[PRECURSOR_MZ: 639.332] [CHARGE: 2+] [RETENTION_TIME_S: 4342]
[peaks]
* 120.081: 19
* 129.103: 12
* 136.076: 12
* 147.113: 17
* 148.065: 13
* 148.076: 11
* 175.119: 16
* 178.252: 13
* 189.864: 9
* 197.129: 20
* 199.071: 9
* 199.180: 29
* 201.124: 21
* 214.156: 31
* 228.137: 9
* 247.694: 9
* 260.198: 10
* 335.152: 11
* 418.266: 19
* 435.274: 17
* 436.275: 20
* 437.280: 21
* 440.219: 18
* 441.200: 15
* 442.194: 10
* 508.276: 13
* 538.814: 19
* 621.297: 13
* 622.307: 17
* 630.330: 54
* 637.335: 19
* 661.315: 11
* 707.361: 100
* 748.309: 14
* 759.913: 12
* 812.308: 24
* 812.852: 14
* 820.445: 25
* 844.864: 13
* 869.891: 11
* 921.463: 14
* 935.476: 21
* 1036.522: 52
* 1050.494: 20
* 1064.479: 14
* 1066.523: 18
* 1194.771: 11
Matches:
1. QLTDISSDGTIK (prob. 99%)
Calculated mass: 1276.6511 Da | Matched intensity: 44% | Protein match: EIF3k (CELE_T16G1.9, Q9U367) | Location: 438-449 | Species: Caenorhabditis elegans | Measured neutral mass: 1276.649 Da
Peak annotations:
m/z 147.113: y1
m/z 260.198: y2
m/z 418.266: y4
m/z 707.361: y7
m/z 820.445: y8
m/z 935.476: y9
m/z 1036.522: y10
m/z 129.103: y1-H2O
m/z 440.219: b4-H2O
m/z 441.200: b4-NH3
m/z 214.156: a2
m/z 630.330: precursor-H2O^2
m/z 201.124: internal IS

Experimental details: The sample was sourced from Caenorhabditis elegans. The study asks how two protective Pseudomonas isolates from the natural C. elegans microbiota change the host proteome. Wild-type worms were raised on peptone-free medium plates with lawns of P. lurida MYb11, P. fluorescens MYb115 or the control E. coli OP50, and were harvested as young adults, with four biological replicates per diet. Recorded for this sample: material: whole body; genotype: wild type; treatment: Escherichia coli OP50 (control); time: 12 h post L4 (young adult); medium: peptone-free medium plates. The protein sample was treated with trypsin for digestion. The instrument was Orbitrap Fusion Lumos, and the fragmentation method was HCD.